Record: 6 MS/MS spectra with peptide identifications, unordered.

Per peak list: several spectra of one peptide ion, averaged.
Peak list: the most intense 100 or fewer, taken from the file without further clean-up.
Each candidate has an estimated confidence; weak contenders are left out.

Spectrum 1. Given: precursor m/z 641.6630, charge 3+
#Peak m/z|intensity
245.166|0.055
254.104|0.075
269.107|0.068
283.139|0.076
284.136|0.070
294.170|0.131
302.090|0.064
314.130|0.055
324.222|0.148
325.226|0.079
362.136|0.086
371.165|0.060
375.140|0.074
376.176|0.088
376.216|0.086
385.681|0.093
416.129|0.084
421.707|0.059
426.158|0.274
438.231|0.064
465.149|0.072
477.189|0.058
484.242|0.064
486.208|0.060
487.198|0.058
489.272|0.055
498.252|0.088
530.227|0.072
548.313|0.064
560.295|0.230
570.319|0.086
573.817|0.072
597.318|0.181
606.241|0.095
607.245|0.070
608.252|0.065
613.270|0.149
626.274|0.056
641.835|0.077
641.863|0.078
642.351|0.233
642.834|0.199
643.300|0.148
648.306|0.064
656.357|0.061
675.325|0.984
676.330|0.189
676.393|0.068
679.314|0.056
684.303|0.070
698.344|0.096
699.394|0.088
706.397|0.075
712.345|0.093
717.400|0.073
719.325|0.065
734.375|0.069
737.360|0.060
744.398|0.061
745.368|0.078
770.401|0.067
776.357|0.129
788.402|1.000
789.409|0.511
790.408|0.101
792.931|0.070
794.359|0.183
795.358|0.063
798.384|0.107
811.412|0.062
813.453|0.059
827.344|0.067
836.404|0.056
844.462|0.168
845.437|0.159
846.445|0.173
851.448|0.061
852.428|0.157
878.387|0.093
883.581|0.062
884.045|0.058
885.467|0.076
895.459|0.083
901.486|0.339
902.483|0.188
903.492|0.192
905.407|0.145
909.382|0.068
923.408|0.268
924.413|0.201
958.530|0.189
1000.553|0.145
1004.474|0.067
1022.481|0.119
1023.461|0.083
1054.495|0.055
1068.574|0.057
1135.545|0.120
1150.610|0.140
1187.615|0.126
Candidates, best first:
* FYDPTLGEVLLDGENIK (confidence 99%)
Explained intensity: 52%
Peak assignments: 788.402 y(7), 675.325 y(6), 789.409 y(7) 13C, 901.486 y(8), 426.158 b(3), 923.408 b(8), 560.295 y(5), 924.413 b(8) 13C, 903.492 y(8) 13C2, 676.330 y(6) 13C, 902.483 y(8) 13C, 794.359 b(7), 597.318 internal PTLGEV, 905.407 b(8)-H2O, 1000.553 y(9), 776.357 b(7)-H2O, 1135.545 b(10), 1022.481 b(9), 798.384 y(15)-NH3 2+, 790.408 y(7) 13C2, 606.241 b(5)-H2O, 498.252 internal PTLGE, 416.129 internal DGEN, 283.139 a(2), 607.245 b(5)-H2O 13C, 770.401 y(7)-H2O, 1004.474 b(9)-H2O, 719.325 b(6)-H2O, 302.090 internal DGE, 795.358 b(7) 13C, 477.189 internal YDPT, 314.130 internal DPT

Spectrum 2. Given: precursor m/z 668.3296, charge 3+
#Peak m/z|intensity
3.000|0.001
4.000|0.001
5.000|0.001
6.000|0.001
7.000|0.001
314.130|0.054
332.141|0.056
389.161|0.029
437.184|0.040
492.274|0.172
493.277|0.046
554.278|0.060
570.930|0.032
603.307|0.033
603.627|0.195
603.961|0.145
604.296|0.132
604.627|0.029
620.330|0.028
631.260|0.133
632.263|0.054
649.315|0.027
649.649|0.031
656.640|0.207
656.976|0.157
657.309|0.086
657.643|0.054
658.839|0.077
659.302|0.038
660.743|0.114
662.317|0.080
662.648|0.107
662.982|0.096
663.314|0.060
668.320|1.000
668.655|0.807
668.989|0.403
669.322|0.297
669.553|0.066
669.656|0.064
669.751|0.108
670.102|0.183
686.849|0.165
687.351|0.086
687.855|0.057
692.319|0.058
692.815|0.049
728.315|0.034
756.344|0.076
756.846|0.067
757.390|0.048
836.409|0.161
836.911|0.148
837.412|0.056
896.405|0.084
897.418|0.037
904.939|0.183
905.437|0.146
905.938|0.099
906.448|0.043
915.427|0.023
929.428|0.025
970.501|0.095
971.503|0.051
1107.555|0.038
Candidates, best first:
* GHHGQNPPAHGGVHQPTFK (confidence 99%)
Explained intensity: 83%
Peak assignments: 668.320 precursor 3+, 668.655 precursor 3+ 13C, 668.989 precursor 3+ 13C2, 669.322 precursor 3+ 13C3, 603.627 y(17) 3+, 904.939 y(17) 2+, 492.274 y(4), 686.849 y(13) 2+, 836.409 y(16) 2+, 836.911 y(16) 2+ 13C, 905.437 y(17) 2+ 13C, 603.961 y(17) 3+ 13C, 631.260 b(6), 604.296 y(17) 3+ 13C2, 662.648 precursor-NH3 3+, 905.938 y(17) 2+ 13C2, 662.982 precursor-NH3 3+ 13C, 970.501 y(9), 687.351 y(13) 2+ 13C, 896.405 b(9), 662.317 precursor-H2O 3+, 756.344 b(15) 2+, 756.846 b(15) 2+ 13C, 663.314 precursor-NH3 3+ 13C2, 554.278 y(10) 2+, 692.319 b(14) 2+, 687.855 y(13) 2+ 13C2, 332.141 b(3), 837.412 y(16) 2+ 13C2, 314.130 b(3)-H2O, 632.263 b(6) 13C, 971.503 y(9) 13C, 692.815 b(14) 2+ 13C, 757.390 y(6), 493.277 y(4) 13C, 906.448 y(17) 2+ 13C3, 437.184 internal HGQN, 1107.555 y(10), 897.418 b(9) 13C, 728.315 b(7), 603.307 y(5)-NH3, 649.649 y(18) 3+ 13C, 604.627 y(17) 3+ 13C3, 389.161 b(4), 620.330 y(5), 649.315 y(18) 3+

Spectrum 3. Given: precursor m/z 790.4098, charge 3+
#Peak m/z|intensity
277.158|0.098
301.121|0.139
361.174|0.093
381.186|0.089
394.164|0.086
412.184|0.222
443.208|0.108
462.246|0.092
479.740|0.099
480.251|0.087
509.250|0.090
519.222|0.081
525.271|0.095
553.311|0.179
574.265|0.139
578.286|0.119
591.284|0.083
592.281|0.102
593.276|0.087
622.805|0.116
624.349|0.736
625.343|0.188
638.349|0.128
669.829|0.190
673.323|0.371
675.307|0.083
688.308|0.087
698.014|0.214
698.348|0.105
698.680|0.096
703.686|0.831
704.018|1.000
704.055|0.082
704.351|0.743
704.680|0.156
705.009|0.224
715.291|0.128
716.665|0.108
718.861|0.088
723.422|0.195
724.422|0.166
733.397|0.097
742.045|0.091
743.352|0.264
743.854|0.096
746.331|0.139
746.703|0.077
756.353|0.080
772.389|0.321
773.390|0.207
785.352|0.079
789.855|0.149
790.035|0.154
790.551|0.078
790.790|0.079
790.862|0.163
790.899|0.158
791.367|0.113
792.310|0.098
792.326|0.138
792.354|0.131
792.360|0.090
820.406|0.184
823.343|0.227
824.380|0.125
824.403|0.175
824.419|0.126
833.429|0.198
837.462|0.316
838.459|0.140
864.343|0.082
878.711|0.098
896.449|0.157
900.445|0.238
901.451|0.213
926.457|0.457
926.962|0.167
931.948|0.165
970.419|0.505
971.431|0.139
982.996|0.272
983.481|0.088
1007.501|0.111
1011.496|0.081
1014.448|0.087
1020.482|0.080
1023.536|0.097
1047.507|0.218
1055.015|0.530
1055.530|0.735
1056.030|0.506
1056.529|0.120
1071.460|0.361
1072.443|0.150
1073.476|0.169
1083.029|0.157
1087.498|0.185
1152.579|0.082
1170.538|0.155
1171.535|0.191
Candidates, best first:
* FLPGYQQVVQGEWNVAGIAHR (confidence 99%)
Explained intensity: 38%
Peak assignments: 704.018 y(19) 3+ 13C, 703.686 y(19) 3+, 704.351 y(19) 3+ 13C2, 624.349 y(6), 1055.530 y(19) 2+ 13C, 1055.015 y(19) 2+, 1056.030 y(19) 2+ 13C2, 837.462 y(8), 723.422 y(7), 625.343 y(6) 13C, 553.311 y(5), 724.422 y(7) 13C, 896.449 y(16) 2+, 704.680 y(19) 3+ 13C3, 838.459 y(8) 13C, 1056.529 y(19) 2+ 13C3, 578.286 b(5), 277.158 y(5) 2+, 1023.536 y(9), 718.861 y(13) 2+, 1152.579 y(10)

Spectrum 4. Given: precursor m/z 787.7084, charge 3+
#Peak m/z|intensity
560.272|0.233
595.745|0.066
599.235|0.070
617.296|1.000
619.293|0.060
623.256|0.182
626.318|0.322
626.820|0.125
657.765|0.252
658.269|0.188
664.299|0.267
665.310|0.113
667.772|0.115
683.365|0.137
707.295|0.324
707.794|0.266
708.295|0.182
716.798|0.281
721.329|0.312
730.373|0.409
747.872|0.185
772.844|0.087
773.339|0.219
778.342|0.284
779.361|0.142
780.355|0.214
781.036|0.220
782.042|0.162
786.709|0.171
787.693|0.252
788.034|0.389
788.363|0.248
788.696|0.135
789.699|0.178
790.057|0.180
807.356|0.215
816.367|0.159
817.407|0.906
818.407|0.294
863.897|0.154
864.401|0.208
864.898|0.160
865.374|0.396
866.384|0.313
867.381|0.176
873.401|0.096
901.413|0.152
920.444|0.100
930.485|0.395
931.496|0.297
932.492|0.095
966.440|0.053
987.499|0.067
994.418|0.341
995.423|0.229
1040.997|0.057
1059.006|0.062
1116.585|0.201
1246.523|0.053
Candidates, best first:
* FN(+0.98)GLDSTHDWASVLSLGEQQR (confidence 90%)
Explained intensity: 55%
Peak assignments: 617.296 y(5), 817.407 y(7), 730.373 y(6), 930.485 y(8), 788.034 precursor 3+ 13C, 707.295 b(13)-H2O 2+, 931.496 y(8) 13C, 818.407 y(7) 13C, 707.794 b(13)-H2O 2+ 13C, 657.765 b(12)-H2O 2+, 787.693 precursor 3+, 788.363 precursor 3+ 13C2, 560.272 y(4), 807.356 b(15)-H2O 2+, 864.401 b(16)-NH3 2+, 1116.585 y(10), 658.269 b(12)-H2O 2+ 13C, 623.256 b(11) 2+, 708.295 b(13)-H2O 2+ 13C2, 864.898 b(16)-NH3 2+ 13C, 816.367 b(15) 2+, 901.413 b(17) 2+, 788.696 precursor 3+ 13C3, 932.492 y(8) 13C2, 772.844 b(14) 2+, 1040.997 y(19)-H2O 2+

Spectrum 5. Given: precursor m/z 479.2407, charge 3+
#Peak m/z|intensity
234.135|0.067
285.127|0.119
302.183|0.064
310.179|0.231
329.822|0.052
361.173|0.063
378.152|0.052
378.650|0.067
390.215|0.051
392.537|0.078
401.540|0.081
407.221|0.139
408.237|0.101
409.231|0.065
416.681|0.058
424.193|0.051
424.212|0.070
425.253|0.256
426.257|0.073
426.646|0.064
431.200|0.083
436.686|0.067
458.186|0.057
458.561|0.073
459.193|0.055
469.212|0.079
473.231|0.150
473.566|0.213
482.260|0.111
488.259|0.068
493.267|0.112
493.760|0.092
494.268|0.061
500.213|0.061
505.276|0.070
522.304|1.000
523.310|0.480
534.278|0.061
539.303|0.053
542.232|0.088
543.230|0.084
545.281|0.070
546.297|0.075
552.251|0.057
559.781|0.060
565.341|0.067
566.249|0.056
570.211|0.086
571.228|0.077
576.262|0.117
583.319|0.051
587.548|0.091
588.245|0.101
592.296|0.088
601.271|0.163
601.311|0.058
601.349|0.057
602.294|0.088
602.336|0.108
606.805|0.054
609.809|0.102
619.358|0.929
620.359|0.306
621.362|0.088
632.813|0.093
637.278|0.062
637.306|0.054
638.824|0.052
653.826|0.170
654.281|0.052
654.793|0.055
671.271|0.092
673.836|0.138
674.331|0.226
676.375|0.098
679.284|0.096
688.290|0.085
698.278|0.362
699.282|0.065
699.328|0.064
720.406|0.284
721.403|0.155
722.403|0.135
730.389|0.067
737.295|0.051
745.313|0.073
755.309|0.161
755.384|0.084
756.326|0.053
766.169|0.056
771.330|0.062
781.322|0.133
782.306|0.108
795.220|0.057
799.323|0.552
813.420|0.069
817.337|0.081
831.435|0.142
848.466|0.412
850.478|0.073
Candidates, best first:
* ESSFHQTPPHLR (confidence 99%)
Explained intensity: 58%
Peak assignments: 522.304 y(4), 619.358 y(5), 799.323 b(7)-H2O, 523.310 y(4) 13C, 848.466 y(7), 698.278 b(6)-H2O, 620.359 y(5) 13C, 720.406 y(6), 425.253 y(3), 310.179 y(5) 2+, 473.566 precursor-NH3 3+, 653.826 y(11) 2+, 721.403 y(6) 13C, 473.231 precursor-H2O 3+, 831.435 y(7)-NH3, 722.403 y(6) 13C2, 285.127 internal FH, 493.267 y(8) 2+, 602.336 y(5)-NH3, 408.237 y(3)-NH3, 588.245 b(5), 493.760 y(8) 2+ 13C, 621.362 y(5) 13C2, 570.211 b(5)-H2O, 817.337 b(7), 426.257 y(3) 13C, 424.212 internal QTPP, 505.276 y(4)-NH3, 699.282 b(6)-H2O 13C, 494.268 y(8) 2+ 13C2, 500.213 internal SFHQ, 601.311 y(10)-H2O 2+, 566.249 b(10)-NH3 2+, 459.193 internal SSFH

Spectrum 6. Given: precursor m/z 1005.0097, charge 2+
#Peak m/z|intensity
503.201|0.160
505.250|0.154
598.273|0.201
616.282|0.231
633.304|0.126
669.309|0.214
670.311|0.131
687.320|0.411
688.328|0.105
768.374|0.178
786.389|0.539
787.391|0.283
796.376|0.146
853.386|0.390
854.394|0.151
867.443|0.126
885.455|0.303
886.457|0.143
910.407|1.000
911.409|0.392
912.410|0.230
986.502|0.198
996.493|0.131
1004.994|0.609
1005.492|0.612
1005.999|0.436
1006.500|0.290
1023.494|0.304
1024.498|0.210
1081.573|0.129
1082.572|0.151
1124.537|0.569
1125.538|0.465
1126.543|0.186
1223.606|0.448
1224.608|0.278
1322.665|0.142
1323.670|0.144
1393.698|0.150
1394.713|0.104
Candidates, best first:
* GETQSLAVVTLGGYQMAQR (confidence 99%)
Explained intensity: 100%
Peak assignments: 910.407 y(8), 1005.492 precursor 2+ 13C, 1004.994 precursor 2+, 1124.537 y(10), 786.389 b(8), 1125.538 y(10) 13C, 1223.606 y(11), 1005.999 precursor 2+ 13C2, 687.320 b(7), 911.409 y(8) 13C, 853.386 y(7), 1023.494 y(9), 885.455 b(9), 1006.500 precursor 2+ 13C3, 787.391 b(8) 13C, 1224.608 y(11) 13C, 616.282 b(6), 912.410 y(8) 13C2, 669.309 b(7)-H2O, 1024.498 y(9) 13C, 598.273 b(6)-H2O, 986.502 b(10), 1126.543 y(10) 13C2, 768.374 b(8)-H2O, 503.201 b(5), 505.250 y(4), 854.394 y(7) 13C, 1082.572 b(11)-H2O 13C, 1393.698 y(13), 796.376 y(6), 1323.670 y(12) 13C, 886.457 b(9) 13C, 1322.665 y(12), 670.311 b(7)-H2O 13C, 996.493 precursor-NH3 2+, 1081.573 b(11)-H2O, 633.304 y(5), 867.443 b(9)-H2O, 688.328 b(7) 13C, 1394.713 y(13) 13C

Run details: The sample material stems from Zea mays. Fragmentation used: CID.